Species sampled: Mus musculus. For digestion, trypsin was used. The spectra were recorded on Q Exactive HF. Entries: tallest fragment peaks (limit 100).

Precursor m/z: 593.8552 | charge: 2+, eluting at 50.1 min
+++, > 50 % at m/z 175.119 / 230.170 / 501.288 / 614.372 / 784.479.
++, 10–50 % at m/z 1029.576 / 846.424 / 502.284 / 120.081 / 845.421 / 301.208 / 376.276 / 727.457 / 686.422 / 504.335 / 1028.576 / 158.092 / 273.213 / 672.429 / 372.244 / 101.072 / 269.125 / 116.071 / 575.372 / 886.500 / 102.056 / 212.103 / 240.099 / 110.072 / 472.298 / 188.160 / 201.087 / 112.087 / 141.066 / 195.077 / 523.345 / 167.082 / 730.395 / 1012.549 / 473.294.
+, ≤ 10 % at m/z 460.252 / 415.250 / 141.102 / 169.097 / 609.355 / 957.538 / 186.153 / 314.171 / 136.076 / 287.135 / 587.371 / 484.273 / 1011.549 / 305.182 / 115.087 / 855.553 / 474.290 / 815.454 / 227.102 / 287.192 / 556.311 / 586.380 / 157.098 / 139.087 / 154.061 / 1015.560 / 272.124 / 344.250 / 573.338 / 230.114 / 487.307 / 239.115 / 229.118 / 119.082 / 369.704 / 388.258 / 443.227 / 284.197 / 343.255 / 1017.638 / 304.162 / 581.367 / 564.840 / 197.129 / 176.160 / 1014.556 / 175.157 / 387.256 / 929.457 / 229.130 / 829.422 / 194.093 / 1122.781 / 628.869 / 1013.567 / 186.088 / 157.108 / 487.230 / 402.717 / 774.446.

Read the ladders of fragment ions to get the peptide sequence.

Converting the precursor at m/z 593.8552 (2+) to neutral mass gives 1185.696 Da.

Start at 19.018 (water plus a proton) and follow the y series from the C-terminus:
y1 175.119: +156.101 = R
y2 304.162: +129.043 = E
y ion 460.252: +156.090 = a mass that would fit R, or G + V
y ion 573.338: +113.086 = L/I
y ion 686.422: +113.084 = L/I
y ion 886.500: +200.078 = a mass that would fit A + E
Taking the last y ion from MH+ leaves 300.20 = A with the terminal +229.16

Stepping through the b ions from the N-terminus, beginning from a proton (1.007):
b1 301.208: +300.201 = A with the terminal +229.16
b2 372.244: +71.036 = A
b3 501.288: +129.044 = E
b4 614.372: +113.084 = L/I
b5 727.457: +113.085 = L/I
b6 784.479: +57.022 = G
Gap between the last b ion and the whole peptide (MH+, less water): 384.21 = residues left unassigned

Across the two ladders, b 784.479 to the complement of y 304.162: 99.07 = V

Match = (tmt)-AAELLGVER, mass (calc.) = 1185.692 Da. These steps cannot tell L from I.

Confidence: 99%
Fragment ions:
102.056: E immonium
112.087: R-NH3 immonium
157.108: y1-H2O
158.092: y1-NH3
175.119: y1
230.170: tag ion
273.213: a1
284.197: internal LLG
287.135: y2-NH3
301.208: b1
304.162: y2
314.171: internal AEL
344.250: a2
372.244: b2
443.227: y4-NH3
460.252: y4
473.294: a3
501.288: b3
556.311: y5-NH3
573.338: y5
586.380: a4
614.372: b4
686.422: y6
727.457: b5
784.479: b6
886.500: y8